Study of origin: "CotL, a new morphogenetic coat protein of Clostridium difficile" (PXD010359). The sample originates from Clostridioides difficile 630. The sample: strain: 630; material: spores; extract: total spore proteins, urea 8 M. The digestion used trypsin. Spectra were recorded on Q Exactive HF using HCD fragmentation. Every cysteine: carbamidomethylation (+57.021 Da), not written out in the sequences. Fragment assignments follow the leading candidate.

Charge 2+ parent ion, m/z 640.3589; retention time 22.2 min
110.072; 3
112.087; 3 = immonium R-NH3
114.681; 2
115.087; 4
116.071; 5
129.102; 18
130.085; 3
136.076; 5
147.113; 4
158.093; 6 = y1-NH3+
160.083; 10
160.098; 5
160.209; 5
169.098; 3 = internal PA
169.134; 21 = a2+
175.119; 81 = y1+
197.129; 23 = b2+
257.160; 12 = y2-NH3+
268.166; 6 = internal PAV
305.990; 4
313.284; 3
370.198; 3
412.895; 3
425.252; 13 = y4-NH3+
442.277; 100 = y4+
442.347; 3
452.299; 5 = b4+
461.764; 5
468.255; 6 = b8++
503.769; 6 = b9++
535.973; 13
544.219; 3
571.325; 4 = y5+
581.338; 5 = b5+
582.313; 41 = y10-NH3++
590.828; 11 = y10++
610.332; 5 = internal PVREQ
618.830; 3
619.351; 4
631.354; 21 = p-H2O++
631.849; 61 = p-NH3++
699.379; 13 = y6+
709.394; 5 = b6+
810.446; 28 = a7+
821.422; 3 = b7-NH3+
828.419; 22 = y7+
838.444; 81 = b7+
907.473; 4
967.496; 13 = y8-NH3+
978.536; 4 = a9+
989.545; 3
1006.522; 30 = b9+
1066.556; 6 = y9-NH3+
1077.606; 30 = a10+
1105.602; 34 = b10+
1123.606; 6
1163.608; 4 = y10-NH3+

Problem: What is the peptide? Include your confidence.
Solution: VPVREQEPAVR, 99%

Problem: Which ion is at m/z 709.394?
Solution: m/z 709.394, ion b6+, the first 6 residues (VPVREQ), charge 1+.

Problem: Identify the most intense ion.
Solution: That peak, m/z 442.277, is y4+: the last 4 residues (PAVR), charge 1+.